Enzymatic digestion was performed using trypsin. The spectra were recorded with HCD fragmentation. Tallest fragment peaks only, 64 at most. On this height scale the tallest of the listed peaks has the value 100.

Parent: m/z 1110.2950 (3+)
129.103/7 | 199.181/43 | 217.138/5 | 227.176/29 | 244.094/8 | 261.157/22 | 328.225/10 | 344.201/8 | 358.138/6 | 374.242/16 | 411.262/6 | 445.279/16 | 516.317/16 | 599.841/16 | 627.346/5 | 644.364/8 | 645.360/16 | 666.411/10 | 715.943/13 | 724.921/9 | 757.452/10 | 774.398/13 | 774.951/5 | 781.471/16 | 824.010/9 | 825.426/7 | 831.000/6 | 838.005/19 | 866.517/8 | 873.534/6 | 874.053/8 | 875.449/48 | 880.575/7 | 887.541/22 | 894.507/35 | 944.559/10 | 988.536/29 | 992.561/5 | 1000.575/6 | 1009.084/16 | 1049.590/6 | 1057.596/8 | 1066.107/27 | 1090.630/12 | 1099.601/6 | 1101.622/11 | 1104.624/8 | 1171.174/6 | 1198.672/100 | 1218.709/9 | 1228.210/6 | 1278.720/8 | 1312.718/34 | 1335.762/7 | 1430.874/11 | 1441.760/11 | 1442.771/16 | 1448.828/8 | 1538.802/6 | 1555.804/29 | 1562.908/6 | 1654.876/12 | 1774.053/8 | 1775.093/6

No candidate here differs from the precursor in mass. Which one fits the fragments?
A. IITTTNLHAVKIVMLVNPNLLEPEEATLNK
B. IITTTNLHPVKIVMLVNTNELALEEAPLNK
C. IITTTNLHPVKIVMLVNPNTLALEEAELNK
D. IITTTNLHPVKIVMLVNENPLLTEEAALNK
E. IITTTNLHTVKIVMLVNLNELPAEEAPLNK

D.

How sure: firm
Explained peaks:
261.157: y2
374.242: y3
445.279: y4
516.317: y5
645.360: y6
774.398: y7
875.449: y8
988.536: y9
1101.622: y10
1198.672: y11
599.841: y11(2+)
1312.718: y12
1441.760: y13
1555.804: y14
1654.876: y15
227.176: b2
328.225: b3
644.364: b6
757.452: b7
894.507: b8
1090.630: b10
666.411: b12(2+)
1430.874: b13
715.943: b13(2+)
781.471: b14(2+)
838.005: b15(2+)
887.541: b16(2+)
944.559: b17(2+)
1009.084: b18(2+)
1066.107: b19(2+)
1171.174: b21(2+)
129.103: y1-18
411.262: b4-18
1000.575: b18-17(2+)
1057.596: b19-17(2+)
199.181: a2
866.517: a8
1104.624: precursor-17(3+)
244.094: int. NE
344.201: int. IVM
358.138: int. NEN
1442.771: y13 13C